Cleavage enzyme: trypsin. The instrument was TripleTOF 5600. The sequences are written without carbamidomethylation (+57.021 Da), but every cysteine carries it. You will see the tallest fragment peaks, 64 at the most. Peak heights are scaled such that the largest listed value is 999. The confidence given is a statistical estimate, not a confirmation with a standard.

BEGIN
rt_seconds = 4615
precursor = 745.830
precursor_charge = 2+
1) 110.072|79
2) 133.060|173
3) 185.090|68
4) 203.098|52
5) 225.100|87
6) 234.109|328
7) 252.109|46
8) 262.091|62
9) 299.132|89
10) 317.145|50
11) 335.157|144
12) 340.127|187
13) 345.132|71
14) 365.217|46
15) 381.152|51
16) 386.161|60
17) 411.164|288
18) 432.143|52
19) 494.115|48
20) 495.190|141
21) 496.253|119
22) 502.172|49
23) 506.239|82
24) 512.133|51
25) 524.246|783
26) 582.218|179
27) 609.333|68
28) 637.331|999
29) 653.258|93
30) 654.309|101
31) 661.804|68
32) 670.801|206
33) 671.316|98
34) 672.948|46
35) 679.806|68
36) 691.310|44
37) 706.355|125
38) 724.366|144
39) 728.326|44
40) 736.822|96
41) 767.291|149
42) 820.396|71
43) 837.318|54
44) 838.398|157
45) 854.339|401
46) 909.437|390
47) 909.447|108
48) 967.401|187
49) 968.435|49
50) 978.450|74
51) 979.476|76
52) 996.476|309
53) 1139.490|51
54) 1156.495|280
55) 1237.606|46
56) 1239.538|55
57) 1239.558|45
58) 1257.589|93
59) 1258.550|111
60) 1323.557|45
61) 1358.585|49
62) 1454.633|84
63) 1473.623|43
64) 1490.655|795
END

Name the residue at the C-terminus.
Asparagine, N.

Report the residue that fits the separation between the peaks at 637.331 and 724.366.
The gap is 87.035, which matches serine (S), residue mass 87.032.

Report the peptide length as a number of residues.
The peptide is 14 residues long.

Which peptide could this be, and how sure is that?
{"HSDAIISNASCTTN": 0.99}

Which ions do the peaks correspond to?
110.072: imm. H
133.060: y1
225.100: b2
234.109: y2
317.145: y3-H2O
335.157: y3
340.127: b3
411.164: b4
495.190: y4
496.253: a5
506.239: b5-H2O
524.246: b5
582.218: y5
609.333: a6
637.331: b6
653.258: y6
670.801: b13-H2O^2
679.806: b13^2
706.355: b7-H2O
724.366: b7
736.822: precursor-H2O^2
767.291: y7
820.396: b8-H2O
837.318: y8-NH3
838.398: b8
854.339: y8
909.447: b9
967.401: y9
978.450: b10-H2O
996.476: b10
1139.490: b11-NH3
1156.495: b11
1239.538: b12-H2O
1358.585: b13
1490.655: precursor

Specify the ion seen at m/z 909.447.
m/z 909.447 is labelled b9, which refers to the first 9 residues (HSDAIISNA), charge 1+.

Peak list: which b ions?
b2, b3, b4, b5, b6, b7, b8, b9, b10, b11 and b13.

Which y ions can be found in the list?
y1, y2, y3, y4, y5, y6, y7, y8 and y9.